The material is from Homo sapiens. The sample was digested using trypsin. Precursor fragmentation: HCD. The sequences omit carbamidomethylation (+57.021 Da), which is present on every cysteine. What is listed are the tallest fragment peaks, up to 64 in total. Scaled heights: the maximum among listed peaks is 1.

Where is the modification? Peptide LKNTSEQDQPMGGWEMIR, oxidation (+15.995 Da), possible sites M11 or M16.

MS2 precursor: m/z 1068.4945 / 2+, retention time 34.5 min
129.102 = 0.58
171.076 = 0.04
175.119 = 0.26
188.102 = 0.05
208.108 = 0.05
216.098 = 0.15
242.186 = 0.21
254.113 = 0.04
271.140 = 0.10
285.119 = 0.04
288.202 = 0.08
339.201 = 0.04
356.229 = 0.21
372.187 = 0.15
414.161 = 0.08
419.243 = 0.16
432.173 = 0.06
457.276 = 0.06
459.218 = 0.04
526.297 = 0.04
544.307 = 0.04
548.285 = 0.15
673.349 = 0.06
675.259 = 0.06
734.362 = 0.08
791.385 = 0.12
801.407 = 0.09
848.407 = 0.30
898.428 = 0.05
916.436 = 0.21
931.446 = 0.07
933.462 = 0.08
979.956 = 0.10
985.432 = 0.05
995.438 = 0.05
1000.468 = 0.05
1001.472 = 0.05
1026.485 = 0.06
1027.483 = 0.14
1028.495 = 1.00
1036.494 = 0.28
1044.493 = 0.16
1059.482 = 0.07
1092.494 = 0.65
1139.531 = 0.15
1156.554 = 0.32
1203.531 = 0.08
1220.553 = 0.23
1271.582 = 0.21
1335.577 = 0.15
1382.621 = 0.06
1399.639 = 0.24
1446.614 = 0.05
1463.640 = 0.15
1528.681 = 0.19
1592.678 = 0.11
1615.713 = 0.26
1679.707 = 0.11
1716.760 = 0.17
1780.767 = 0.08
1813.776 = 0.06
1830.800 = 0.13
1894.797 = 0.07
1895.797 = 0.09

M11, not M16, is consistent with y(3) at 419.243, y(4) at 548.285 and y(7) at 848.407. The site turns out to be M11: LKNTSEQDQPM[Oxidation]GGWEMIR.

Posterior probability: 0.99
Fragment annotation: y(1) (175.119), int NT-CO (188.102), int NT (216.098), b(2) (242.186), y(2) (288.202), b(3)-NH3 (339.201), b(3) (356.229), y(3) (419.243), int NTSE (432.173), b(4) (457.276), b(5)-H2O (526.297), b(5) (544.307), y(4) (548.285), b(6) (673.349), y(5) (734.362), y(6) (791.385), b(7) (801.407), y(7) (848.407), b(8)-H2O (898.428), b(8) (916.436), y(8)-CH4SO (931.446), y(8) (995.438), b(9)-H2O (1026.485), y(9)-CH4SO (1028.495), parent-CH4SO++ (1036.494), b(9) (1044.493), parent-H2O++ (1059.482), y(9) (1092.494), y(10)-CH4SO (1156.554), y(10)-NH3 (1203.531), y(10) (1220.553), y(11)-CH4SO (1271.582), y(11) (1335.577), y(12)-CH4SO (1399.639), y(12)-NH3 (1446.614), y(12) (1463.640), y(13)-CH4SO (1528.681), y(13) (1592.678), y(14)-CH4SO (1615.713), y(14) (1679.707), y(15)-CH4SO (1716.760), y(15) (1780.767), y(16)-CH4SO (1830.800), y(16) (1894.797), y(16) iso1 (1895.797)